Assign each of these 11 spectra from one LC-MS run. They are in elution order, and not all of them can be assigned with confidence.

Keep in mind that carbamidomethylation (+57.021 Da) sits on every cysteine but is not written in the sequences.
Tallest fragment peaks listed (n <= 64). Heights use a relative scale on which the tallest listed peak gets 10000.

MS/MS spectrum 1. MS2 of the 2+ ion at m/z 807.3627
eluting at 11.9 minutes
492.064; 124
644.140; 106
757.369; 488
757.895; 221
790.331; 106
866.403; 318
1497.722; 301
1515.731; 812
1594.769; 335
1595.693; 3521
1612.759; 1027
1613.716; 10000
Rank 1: not identified

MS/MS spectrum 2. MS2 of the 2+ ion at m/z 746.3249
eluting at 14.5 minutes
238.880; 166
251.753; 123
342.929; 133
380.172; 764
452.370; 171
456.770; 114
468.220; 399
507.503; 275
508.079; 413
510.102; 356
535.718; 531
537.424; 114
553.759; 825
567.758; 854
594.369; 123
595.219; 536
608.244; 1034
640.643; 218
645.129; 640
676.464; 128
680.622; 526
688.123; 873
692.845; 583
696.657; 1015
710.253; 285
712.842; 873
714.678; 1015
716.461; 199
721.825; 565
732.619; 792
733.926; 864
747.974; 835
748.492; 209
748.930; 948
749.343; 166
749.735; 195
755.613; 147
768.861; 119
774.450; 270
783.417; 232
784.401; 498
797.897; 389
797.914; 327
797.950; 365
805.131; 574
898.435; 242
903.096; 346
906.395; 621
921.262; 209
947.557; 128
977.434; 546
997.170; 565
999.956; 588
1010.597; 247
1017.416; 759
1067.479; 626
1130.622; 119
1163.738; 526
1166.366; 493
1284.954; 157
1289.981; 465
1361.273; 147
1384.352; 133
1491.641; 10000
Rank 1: no reliable match

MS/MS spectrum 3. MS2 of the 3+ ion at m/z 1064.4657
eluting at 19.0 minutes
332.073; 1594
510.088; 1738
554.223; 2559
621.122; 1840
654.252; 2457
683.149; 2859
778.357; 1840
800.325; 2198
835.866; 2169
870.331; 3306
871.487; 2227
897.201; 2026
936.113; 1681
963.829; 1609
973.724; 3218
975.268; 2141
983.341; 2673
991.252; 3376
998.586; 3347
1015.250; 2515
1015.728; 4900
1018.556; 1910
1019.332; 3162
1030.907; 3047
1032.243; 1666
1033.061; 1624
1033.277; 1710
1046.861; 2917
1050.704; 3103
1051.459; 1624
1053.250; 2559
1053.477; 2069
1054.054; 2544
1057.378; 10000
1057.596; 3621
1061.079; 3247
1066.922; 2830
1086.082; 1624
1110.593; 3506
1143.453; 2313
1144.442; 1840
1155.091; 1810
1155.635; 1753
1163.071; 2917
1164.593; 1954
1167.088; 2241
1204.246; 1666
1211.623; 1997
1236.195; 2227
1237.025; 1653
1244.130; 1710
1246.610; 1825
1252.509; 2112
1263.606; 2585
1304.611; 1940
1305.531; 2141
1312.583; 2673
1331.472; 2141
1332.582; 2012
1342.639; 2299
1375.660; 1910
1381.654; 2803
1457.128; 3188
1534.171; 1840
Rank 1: no peptide assigned

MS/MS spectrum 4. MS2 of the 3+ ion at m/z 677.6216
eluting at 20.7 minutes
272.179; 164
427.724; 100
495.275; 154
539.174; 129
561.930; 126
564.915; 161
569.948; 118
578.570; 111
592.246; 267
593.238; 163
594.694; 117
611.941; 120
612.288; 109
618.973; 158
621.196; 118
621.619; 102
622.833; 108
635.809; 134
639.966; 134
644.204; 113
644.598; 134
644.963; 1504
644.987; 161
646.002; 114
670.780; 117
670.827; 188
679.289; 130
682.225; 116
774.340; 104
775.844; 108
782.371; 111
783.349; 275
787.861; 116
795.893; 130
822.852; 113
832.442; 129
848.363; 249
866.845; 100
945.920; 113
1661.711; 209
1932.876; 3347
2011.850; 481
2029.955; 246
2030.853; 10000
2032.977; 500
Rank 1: not identified

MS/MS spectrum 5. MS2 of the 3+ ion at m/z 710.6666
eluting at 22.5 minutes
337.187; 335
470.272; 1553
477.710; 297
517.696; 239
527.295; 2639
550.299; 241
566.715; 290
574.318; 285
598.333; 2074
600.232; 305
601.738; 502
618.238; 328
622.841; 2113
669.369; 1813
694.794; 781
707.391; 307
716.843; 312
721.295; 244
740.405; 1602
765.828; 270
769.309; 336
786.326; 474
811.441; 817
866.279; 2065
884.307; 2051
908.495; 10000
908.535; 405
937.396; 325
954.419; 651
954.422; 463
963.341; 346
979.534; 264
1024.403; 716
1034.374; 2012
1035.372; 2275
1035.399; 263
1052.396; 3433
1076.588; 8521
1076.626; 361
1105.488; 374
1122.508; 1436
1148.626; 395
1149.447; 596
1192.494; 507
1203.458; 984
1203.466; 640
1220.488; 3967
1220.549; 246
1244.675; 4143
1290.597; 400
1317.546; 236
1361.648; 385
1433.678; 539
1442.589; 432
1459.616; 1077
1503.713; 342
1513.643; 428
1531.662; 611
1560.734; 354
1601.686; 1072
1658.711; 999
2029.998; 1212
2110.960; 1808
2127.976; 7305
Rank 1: not identified

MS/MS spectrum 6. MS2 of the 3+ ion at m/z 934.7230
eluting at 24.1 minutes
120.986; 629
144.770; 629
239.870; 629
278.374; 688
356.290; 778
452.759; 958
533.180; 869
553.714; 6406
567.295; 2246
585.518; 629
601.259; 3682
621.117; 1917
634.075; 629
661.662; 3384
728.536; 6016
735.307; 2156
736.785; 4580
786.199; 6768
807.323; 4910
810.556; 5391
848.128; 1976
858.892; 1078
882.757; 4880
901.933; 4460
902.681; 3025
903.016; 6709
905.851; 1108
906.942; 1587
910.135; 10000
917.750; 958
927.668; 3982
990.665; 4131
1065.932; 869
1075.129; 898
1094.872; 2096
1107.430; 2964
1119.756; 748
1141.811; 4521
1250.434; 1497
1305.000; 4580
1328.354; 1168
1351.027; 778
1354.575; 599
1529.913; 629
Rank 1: no peptide assigned

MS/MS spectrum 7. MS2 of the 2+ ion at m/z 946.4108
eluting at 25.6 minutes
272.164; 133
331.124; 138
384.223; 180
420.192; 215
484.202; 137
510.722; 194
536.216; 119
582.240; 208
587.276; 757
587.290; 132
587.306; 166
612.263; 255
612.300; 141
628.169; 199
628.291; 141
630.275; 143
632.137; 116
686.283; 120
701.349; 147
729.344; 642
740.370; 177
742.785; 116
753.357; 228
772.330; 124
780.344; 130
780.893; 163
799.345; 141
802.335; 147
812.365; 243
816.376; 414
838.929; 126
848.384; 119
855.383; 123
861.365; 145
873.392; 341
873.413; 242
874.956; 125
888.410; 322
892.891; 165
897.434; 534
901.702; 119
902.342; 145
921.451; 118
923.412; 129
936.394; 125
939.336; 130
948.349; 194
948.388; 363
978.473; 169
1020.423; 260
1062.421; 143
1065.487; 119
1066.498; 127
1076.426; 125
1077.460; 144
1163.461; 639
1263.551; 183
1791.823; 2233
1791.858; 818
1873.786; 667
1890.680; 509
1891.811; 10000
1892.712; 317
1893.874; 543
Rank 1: DSQGLLDSSLM(ox)AS(ph)GTASR [0.20] / DSQGLLDSSLM(ox)ASGTAS(ph)R [0.15] / DSQGLLDSSLM(ox)ASGT(ph)ASR [0.10] / DSQGLLDSS(ph)LM(ox)ASGTASR [0.05]
Peaks accounted for (top candidate):
* 1076.43 = y10
* 1163.46 = y11 +S
* 582.24 = y11^2+
* 331.12 = b3 +DSQ
* 729.34 = b7
* 816.38 = b8 +S
* 978.47 = y10-H3PO4
* 1065.49 = y11-H3PO4
* 772.33 = y15-H2O^2+
* 484.20 = b5-NH3
* 799.35 = b8-NH3
* 701.35 = a7
* 897.43 = prec-H3PO4^2+
* 1891.81 = prec
* 1066.50 = y11-H3PO4 iso1

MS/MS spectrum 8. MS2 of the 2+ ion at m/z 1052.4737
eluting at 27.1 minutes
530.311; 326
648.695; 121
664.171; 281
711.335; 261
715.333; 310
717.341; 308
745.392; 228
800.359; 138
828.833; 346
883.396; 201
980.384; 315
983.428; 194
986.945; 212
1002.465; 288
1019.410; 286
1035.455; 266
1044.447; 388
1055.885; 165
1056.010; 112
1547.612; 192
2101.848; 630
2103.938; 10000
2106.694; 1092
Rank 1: unidentified

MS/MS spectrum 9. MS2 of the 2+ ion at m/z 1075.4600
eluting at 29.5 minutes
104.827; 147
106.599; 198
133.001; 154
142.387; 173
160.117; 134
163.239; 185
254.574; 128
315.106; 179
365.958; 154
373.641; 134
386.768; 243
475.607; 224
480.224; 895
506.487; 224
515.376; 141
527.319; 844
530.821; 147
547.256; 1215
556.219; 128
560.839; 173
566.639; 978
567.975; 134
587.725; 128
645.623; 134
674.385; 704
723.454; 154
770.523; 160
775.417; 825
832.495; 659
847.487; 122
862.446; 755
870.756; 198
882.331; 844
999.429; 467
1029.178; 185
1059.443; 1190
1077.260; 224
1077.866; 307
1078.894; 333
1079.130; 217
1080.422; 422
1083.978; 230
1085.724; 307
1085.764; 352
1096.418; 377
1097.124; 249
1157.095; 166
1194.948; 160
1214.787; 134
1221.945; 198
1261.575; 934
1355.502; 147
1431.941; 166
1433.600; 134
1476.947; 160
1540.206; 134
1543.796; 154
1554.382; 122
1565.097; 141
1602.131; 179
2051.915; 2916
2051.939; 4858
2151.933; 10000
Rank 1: KAS(ph)IGYTY(ph)EDSTVAEVEK [0.20] / KAS(ph)IGY(ph)TYEDSTVAEVEK [0.15] / KASIGY(ph)TY(ph)EDSTVAEVEK [0.10]
Peaks accounted for (top candidate):
* 674.39 = y6
* 775.42 = y7 +T
* 862.45 = y8 +S
* 480.22 = b4
* 1433.60 = y12-NH3

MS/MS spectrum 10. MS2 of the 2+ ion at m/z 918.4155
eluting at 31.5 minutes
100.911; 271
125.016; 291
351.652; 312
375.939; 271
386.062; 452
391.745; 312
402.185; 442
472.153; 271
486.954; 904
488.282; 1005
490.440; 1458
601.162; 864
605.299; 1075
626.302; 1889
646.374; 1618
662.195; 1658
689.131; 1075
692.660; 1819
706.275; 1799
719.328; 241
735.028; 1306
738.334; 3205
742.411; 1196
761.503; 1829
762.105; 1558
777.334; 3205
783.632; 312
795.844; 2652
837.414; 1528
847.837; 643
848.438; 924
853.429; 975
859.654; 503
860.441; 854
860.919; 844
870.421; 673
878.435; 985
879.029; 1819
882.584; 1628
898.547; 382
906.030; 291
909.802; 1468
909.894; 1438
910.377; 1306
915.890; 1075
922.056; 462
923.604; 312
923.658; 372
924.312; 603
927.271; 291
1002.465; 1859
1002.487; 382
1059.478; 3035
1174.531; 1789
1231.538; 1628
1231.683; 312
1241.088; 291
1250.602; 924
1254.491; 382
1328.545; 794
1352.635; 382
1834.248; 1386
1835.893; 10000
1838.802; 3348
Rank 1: unassigned

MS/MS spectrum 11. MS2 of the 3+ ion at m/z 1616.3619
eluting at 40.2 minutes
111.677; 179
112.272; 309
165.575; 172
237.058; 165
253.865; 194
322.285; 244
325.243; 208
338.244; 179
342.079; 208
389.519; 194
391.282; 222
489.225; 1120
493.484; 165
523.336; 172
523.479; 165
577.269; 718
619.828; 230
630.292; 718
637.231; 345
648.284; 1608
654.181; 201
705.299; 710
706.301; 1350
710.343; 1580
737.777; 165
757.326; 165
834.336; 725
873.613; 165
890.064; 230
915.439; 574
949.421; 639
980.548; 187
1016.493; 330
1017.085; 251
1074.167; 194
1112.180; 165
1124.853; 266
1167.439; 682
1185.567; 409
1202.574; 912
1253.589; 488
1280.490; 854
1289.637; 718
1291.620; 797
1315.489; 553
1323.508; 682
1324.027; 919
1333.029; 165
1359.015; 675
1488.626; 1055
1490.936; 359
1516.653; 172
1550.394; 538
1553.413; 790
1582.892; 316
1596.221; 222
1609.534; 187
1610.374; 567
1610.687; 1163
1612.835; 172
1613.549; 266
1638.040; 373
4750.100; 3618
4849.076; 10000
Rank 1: unknown

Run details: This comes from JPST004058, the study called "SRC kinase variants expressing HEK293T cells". Sample organism: Homo sapiens. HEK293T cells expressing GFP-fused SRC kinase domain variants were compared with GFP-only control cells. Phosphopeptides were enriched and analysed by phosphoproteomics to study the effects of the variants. The sample: strain: HEK293T; material: cell lysate; extract: TiO2 phosphopeptide enrichment. Peptides were generated by digestion with trypsin.